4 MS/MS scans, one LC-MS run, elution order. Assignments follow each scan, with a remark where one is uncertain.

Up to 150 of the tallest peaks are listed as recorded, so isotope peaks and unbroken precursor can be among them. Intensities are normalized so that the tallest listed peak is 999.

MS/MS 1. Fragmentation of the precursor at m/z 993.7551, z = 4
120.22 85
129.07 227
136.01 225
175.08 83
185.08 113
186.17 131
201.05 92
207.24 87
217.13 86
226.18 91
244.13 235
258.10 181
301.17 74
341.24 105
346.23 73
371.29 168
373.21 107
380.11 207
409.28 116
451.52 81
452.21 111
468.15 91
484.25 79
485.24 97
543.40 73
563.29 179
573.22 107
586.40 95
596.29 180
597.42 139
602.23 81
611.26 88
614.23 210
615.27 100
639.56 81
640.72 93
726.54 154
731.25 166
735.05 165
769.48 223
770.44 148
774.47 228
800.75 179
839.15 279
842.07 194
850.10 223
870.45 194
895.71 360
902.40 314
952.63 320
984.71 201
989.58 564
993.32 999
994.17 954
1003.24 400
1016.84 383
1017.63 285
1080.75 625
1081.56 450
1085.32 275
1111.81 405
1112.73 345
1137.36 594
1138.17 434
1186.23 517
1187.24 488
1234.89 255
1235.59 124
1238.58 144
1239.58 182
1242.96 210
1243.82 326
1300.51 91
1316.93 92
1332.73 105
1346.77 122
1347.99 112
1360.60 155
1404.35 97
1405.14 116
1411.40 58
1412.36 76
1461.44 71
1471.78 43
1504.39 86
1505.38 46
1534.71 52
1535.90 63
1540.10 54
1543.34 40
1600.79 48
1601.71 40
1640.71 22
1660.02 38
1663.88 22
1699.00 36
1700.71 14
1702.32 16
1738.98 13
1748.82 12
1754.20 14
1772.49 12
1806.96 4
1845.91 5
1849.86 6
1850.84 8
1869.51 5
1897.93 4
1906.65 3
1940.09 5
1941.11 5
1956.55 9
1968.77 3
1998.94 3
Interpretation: not identified

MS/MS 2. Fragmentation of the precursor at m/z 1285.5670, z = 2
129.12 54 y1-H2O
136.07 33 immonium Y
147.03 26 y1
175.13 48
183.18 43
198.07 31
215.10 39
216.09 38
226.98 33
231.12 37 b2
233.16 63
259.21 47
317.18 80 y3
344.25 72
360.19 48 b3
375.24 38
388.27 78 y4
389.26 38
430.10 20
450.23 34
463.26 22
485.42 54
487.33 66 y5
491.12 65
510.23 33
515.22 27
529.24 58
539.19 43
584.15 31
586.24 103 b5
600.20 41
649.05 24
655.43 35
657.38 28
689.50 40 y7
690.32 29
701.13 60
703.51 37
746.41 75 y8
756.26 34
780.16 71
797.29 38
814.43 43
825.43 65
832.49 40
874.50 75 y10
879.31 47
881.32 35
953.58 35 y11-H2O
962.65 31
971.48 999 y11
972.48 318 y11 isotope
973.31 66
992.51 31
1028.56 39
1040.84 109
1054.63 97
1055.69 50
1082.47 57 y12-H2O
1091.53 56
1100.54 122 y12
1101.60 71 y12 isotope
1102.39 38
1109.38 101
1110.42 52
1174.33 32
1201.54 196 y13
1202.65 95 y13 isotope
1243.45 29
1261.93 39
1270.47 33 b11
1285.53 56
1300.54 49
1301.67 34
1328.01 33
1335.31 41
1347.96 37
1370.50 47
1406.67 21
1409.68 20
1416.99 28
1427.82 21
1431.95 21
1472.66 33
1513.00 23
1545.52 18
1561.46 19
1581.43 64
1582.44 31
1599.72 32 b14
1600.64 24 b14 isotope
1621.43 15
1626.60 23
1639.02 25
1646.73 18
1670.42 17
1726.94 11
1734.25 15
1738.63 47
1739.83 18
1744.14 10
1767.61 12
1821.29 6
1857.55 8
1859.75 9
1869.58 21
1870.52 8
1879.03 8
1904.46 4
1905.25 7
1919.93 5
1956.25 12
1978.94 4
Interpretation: M[+15.9949]T[-18.0106]EEPLMCAYCVTEPGAGSDVAGIK (confidence 15%); or MT[-18.0106]EEPLM[+15.9949]CAYCVTEPGAGSDVAGIK (confidence 10%); or M[+15.9949]TE[-18.0106]EPLMCAYCVTEPGAGSDVAGIK (confidence 5%); or M[+15.9949]TEE[-18.0106]PLMCAYCVTEPGAGSDVAGIK (confidence 5%); or something unlisted (confidence 65%)
These differ only in where the modification sits.

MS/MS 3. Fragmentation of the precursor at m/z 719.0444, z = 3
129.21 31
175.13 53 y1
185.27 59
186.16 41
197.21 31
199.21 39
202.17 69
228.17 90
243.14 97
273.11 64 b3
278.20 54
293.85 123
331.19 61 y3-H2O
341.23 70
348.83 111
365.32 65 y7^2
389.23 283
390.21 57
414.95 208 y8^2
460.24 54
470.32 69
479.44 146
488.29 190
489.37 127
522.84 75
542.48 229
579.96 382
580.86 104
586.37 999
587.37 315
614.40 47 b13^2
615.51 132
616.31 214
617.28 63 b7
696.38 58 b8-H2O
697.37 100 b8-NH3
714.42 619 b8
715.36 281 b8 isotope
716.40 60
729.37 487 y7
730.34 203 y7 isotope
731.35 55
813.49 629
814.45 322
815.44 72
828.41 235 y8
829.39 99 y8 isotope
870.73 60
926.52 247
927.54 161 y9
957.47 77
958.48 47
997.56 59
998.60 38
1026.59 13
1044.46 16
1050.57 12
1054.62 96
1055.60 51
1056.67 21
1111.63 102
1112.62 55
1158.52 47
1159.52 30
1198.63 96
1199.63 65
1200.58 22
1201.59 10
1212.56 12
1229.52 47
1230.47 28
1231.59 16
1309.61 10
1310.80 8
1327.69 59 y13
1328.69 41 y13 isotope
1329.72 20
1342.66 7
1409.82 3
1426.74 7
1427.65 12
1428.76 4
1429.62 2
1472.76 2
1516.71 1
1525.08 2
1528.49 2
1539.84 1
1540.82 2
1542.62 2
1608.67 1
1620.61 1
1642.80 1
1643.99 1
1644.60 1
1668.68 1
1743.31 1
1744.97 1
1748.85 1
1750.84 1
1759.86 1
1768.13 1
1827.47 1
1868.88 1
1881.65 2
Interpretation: GTNSSAVPLSQGQVVVSPPSSR as its M+1 isotope (confidence 99%)
Mods: none
Formula: C90H152N28O33
Cleavages seen: 8 of 21

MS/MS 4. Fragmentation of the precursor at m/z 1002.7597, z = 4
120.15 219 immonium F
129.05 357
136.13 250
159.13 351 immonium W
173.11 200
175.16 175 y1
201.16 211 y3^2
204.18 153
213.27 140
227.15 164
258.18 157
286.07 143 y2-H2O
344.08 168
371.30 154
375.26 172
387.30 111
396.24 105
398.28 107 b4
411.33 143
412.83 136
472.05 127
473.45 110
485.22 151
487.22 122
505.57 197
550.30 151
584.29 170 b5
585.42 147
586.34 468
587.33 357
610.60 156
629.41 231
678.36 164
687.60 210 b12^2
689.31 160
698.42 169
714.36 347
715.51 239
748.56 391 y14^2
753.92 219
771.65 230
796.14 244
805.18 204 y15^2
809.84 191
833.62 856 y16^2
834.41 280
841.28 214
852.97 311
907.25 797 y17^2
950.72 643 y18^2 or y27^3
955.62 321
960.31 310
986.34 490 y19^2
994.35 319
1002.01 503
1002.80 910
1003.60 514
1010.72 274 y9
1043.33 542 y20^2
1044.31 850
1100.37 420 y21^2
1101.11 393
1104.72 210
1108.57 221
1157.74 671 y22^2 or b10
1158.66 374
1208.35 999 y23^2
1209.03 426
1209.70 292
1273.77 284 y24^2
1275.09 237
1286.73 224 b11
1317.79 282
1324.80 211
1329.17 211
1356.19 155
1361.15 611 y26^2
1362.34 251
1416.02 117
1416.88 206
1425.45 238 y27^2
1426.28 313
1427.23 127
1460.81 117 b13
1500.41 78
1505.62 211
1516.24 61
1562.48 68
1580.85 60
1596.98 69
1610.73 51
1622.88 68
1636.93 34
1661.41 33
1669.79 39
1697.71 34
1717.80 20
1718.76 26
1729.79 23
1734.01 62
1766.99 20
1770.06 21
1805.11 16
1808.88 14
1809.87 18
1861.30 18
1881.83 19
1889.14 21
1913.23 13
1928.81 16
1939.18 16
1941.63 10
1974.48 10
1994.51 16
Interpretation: KVGLWGFQQIESSMTDLDASFGLTSSPIPGLEGRPER as its M+2 isotope (confidence 99%)
Mods: none
Formula: C177H277N47O57S
Cleavages seen: 17 of 36

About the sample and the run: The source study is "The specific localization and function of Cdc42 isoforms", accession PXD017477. The sample analysed here came from Homo sapiens. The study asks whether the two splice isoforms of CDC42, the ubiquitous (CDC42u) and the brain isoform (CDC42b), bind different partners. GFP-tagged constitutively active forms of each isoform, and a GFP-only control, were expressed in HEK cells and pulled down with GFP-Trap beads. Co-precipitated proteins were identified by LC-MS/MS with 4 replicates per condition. GFP-Trap pull-down from transfected HEK cell lysates, on-bead trypsin/LysC digestion, C18 StageTip desalting; nanoLC C18 50 cm, 100 min gradient, Orbitrap Fusion with HCD and ion-trap MS/MS; Sequest HT/Proteome Discoverer search results (.msf). The sample: strain: HEK; material: cell lysate; extract: GFP-Trap immunoprecipitation, on-bead trypsin/LysC digest; time: 2 days after transfection. For digestion, trypsin was used. For these measurements the instrument was Orbitrap Fusion and fragmentation was done by HCD. Fragment tolerance: 0.5 m/z.